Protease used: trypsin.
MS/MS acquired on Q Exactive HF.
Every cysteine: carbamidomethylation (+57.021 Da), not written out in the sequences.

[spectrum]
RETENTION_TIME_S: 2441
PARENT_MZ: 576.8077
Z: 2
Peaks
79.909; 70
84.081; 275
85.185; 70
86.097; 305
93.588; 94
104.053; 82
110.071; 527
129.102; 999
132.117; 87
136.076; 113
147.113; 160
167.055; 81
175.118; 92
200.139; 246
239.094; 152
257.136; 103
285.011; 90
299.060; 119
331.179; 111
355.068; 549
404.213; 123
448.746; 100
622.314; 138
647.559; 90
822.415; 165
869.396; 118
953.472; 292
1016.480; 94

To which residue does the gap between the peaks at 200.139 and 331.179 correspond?
The difference is 131.040, which corresponds to methionine (M), residue mass 131.040.

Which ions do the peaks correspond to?
147.113 y1 +K; 404.213 y4 +AEG; 622.314 y6 +FA; 953.472 y9 +MTV; 200.139 b2 +AK; 331.179 b3 +M; 129.102 y1-H2O; 84.081 imm(K-NH3); 104.053 imm(M)

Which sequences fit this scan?
AKMTVFAAEGK
Match probability: 99%

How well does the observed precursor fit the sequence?
The theoretical value, m/z 576.8077, yields a relative error of 0.0 ppm.

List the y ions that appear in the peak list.
y1, y4, y6 and y9.

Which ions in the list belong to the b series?
b2 and b3.

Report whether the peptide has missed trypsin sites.
1, namely after K2.